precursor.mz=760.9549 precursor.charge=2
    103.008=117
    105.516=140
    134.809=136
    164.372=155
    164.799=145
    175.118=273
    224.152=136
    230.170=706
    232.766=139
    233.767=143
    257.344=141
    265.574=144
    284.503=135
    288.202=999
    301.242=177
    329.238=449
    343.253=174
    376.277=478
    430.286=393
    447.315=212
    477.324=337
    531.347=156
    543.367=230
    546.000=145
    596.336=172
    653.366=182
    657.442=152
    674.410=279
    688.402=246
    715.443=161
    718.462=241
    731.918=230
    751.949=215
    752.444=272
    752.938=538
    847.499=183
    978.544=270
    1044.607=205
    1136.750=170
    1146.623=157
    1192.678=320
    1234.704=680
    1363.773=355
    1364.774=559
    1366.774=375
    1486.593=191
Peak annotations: y1 +K[TMT6plex] 376.277 | y2 +T 477.324 | y4 +QL 718.462 | y5 +E 847.499 | y6 +M 978.544 | y8 +TL 1192.678 | b1 +[TMT6plex]-V 329.238 | b2 +T 430.286 | b3 +L 543.367 | b4 +M 674.410 | b7 +EQL 1044.607 | a1 301.242 | p-H2O²⁺ 751.949 | p-NH3²⁺ 752.444 | cleaved tag 230.170
Potential peptides:
1. [TMT6plex]-VTLMEQLTK[TMT6plex] (secure, 99%)
Modifications: a TMT 6/10/11-plex tag on the N-terminus and a TMT 6/10/11-plex tag on K9; Error: -6.4 ppm; Explained intensity: 38%; Backbone bonds with an ion: 7 of 8; Neutral mass: 1519.895 Da; Residues the ladder does not order: Q6-L7

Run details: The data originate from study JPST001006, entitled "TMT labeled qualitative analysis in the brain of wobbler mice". The biological source of the sample is Mus musculus. Sample details: material: brain; tmt mix: wobbler and wild type; fraction: 5. Digestion of the proteins employed trypsin. What were the spectra measured on? Q Exactive.